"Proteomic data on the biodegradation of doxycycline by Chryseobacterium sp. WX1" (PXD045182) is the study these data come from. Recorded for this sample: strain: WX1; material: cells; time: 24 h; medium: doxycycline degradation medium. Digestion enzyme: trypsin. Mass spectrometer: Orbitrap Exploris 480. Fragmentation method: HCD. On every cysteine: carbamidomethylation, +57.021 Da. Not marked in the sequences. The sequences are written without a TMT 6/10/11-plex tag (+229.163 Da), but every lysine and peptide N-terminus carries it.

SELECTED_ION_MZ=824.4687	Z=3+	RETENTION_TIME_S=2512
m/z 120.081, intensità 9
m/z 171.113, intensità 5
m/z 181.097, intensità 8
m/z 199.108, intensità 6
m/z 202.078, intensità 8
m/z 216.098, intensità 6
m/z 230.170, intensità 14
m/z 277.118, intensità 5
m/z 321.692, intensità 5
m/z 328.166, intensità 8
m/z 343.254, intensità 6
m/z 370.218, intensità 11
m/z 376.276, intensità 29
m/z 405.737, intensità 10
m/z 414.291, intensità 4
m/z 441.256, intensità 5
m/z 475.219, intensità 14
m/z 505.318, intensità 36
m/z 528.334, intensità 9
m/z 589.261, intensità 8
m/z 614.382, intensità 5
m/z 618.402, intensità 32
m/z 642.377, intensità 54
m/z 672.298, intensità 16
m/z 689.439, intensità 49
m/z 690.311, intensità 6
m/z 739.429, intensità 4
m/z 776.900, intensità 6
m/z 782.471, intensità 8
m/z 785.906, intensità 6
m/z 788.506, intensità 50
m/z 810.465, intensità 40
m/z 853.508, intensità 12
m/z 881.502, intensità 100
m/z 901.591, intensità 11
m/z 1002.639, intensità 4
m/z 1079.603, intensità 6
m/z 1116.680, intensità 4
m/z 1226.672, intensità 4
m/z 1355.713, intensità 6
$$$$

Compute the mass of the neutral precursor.
It is 2470.384 Da, since (m/z − 1.00728) × 3 gives that value.

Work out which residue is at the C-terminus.
Residue: lysine (K).

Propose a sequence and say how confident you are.
IANNPAAPTFENTIVALEK
Estimated confidence: 0.99
Other contenders: -

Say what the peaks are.
b7+	881.502
b4+	642.377
y5+	788.506
y4+	689.439
b6+	810.465
y2+	505.318
y3+	618.402
y1+	376.276
whole tag	230.170
PTFE internal	475.219
a7+	853.508
y6+	901.591
b3+	528.334
imm(F)	120.081
PT-H2O internal	181.097
a6+	782.471
PTFEN internal	589.261
NT internal	216.098
PT internal	199.108
b9+	1079.603
PTFENT internal	690.311
b1+	343.254
b11+	1355.713
VA internal	171.113
a4+	614.382
FE internal	277.118
b5+	739.429
b2+	414.291
b10+	1226.672
y8+	1116.680
y7+	1002.639

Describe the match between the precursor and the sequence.
The computed m/z is 824.4685; the error is therefore +0.2 ppm.

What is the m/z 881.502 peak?
For m/z 881.502, the assignment is b7+: the first 7 residues (IANNPAA), charge 1+.

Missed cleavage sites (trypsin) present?
Count: 0.

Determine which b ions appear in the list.
b1, b2, b3, b4, b5, b6, b7, b9, b10 and b11.